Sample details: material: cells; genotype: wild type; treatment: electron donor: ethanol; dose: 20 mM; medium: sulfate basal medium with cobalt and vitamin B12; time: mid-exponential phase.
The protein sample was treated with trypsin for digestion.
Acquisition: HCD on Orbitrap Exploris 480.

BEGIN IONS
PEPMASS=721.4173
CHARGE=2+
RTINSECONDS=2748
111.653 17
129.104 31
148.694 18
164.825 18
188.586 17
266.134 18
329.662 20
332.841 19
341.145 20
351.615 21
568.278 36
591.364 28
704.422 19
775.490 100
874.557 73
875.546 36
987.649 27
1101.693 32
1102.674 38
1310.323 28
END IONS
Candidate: NPENLVALFGLVR - fairly high, 90%
Molecular formula: C66H108N18O18 | Calculated mass: 1440.8089 Da | Precursor error: +7.7 ppm | Bonds covered: 5 of 12 | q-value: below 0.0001 | Protein match: Uncharacterized protein (C3Y92_19355, A0A4P6I5D8) | Observed mass: 1440.820 Da | Residues whose order the peaks leave open: N1-E3, A7-L8, F9-R13
Marked peaks:
775.490 → y7
874.557 → y8
568.278 → b5
1101.693 → y10
591.364 → y5
987.649 → y9
341.145 → b3